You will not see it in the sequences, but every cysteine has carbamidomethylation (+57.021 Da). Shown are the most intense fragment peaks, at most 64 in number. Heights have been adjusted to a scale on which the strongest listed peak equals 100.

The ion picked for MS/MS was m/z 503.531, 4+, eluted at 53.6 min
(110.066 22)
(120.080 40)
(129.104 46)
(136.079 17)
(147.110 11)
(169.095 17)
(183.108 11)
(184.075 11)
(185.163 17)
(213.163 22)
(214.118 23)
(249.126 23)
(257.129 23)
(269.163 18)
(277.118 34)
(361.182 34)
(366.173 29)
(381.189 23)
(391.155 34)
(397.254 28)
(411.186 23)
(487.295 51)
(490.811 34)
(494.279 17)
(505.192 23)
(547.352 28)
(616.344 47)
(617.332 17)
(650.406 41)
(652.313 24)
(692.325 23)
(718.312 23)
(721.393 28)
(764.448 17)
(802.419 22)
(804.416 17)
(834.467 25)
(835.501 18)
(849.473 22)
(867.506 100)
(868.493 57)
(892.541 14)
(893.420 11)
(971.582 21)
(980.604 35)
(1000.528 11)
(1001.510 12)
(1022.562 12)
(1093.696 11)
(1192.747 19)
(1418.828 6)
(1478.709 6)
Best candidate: VNFENNTVILGGLKDHIK (strong, 90%)
Modified residues: none; Bond coverage: 8 of 17; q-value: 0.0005; Observed mass: 2010.095 Da; Stretches of unproven order: V1-N2, E4-N6, V8-I9, G11-D15, H16-I17
Identified fragments: 867.506 y8, 120.080 F immonium, 980.604 y9, 361.182 b3, 366.173 internal DHI, 397.254 y3, 718.312 b6, 214.118 b2, 381.189 internal KDH, 1192.747 y11, 494.279 y4-H2O, 147.110 y1

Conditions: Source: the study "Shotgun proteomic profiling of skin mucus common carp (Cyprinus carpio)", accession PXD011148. Species sampled: Cyprinus carpio. Experimental condition: material: skin mucus; treatment: Ichthyophthirius multifiliis exposure by cohabitation; time: 1 day post-exposure; group: exposed 1 day. Digested with trypsin. The measurements were made on TripleTOF 5600.